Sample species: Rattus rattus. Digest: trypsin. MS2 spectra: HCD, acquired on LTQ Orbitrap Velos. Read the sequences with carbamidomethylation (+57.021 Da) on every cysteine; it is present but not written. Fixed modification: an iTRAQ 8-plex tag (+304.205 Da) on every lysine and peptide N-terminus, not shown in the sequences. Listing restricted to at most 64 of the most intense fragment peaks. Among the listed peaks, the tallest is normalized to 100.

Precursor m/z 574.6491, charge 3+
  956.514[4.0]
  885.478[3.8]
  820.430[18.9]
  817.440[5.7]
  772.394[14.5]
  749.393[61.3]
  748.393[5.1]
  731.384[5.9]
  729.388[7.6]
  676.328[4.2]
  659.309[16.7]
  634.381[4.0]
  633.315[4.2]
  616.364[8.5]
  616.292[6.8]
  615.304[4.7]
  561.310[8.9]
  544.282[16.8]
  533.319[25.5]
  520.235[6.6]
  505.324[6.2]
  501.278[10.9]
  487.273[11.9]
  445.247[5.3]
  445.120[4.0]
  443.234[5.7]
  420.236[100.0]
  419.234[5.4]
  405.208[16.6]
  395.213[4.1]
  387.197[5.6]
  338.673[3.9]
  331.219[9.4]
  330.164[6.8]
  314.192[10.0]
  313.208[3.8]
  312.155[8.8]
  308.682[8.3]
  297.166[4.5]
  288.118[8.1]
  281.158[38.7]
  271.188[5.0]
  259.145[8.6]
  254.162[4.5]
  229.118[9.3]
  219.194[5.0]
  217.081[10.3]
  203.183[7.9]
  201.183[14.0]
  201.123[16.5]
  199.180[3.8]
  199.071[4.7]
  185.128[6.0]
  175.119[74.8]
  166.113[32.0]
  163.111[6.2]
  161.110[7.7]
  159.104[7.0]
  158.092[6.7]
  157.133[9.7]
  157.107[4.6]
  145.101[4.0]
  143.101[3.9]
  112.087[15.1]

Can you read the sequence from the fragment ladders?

The 3+ precursor at m/z 574.6491 corresponds to a neutral mass of 1720.925 Da.

From a start of water plus a proton (19.018), the y ions read from the C-terminal end:
y1 175.119: +156.101 = R
y2 331.219: +156.100 = R
y4 561.310: +230.091 = a gap, perhaps E + T, or M + V
y5 676.328: +115.018 = D
Between the last y ion and the whole peptide (MH+): 1045.60 = a gap, not read here

In the b series, reading runs from the N-terminus and begins at a proton (1.007):
b1 420.236: +419.229 = D with the terminal +304.21
b2 533.319: +113.083 = L/I
b3 634.381: +101.062 = T
b4 749.393: +115.012 = D
b5 820.430: +71.037 = A

Between the cleavages of b 820.430 and y 676.328, by the precursor mass: 226.18 = tentatively L/I + L/I

Sequence with mass gaps: DLTDA<226.18>D<230.091>RR. Leu and Ile weigh the same, so both are written L.

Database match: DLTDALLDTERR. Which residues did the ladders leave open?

226.18 Da is LL, whose residues add up to 226.168.
230.091 Da is TE, whose residues add up to 230.090.
Its calculated mass is 1720.926 Da, and the precursor gives 1720.925.

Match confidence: firm
Explained peaks: 420.236 [b1], 175.119 [y1], 749.393 [b4], 281.158 [y4²⁺], 166.113 [y2²⁺], 533.319 [b2], 820.430 [b5], 544.282 [y4-NH3], 659.309 [y5-NH3], 201.123 [int LD-CO], 112.087 [imm. R-NH3], 772.394 [y6-NH3], 487.273 [y8²⁺], 217.081 [int TD], 314.192 [y2-NH3], 157.133 [int AL-CO], 331.219 [y2], 229.118 [int LD], 561.310 [y4], 616.364 [b3-H2O], 288.118 [int TDA], 330.164 [y5-NH3²⁺], 158.092 [y1-NH3], 505.324 [a2], 185.128 [int AL], 731.384 [b4-H2O], 443.234 [y3-NH3], 387.197 [int TER], 199.071 [int TD-H2O], 157.107 [y1-H2O], 676.328 [y5], 395.213 [y6²⁺], 956.514 [y8-NH3], 634.381 [b3], 338.673 [y5²⁺], 313.208 [y2-H2O], 885.478 [y7-NH3]